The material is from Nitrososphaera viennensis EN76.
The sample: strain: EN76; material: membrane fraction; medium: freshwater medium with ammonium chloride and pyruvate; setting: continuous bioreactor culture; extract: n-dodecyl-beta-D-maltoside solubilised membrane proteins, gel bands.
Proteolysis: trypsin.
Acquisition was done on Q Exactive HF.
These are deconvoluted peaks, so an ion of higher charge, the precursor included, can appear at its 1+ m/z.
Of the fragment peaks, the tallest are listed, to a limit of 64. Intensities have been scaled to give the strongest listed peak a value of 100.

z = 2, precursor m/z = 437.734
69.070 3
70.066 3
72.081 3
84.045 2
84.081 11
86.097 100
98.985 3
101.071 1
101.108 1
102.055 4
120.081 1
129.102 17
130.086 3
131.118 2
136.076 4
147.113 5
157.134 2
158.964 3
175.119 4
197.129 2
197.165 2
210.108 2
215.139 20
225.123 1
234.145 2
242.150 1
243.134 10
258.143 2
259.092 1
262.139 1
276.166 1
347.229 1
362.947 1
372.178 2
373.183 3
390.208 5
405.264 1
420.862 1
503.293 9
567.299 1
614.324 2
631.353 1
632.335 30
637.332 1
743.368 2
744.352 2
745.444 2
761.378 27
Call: IEEINTR
How sure: confident
PTMs: none | Chemical formula: C36H63N11O14 | Bonds covered: 6 of 6 | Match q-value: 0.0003 | Neutral mass: 873.453 Da | Residues the ladder does not order: none
Peak assignments: immonium E-18 at 84.045; immonium L/I at 86.097; immonium E at 102.055; y1 at 175.119; a2 at 215.139; b2-18 at 225.123; b2 at 243.134; int EE at 259.092; y2 at 276.166; b3 at 372.178; y3-17 at 373.183; y3 at 390.208; y4 at 503.293; y5-18 at 614.324; y5 at 632.335; y6-18 at 743.368; y6-17 at 744.352; y6 at 761.378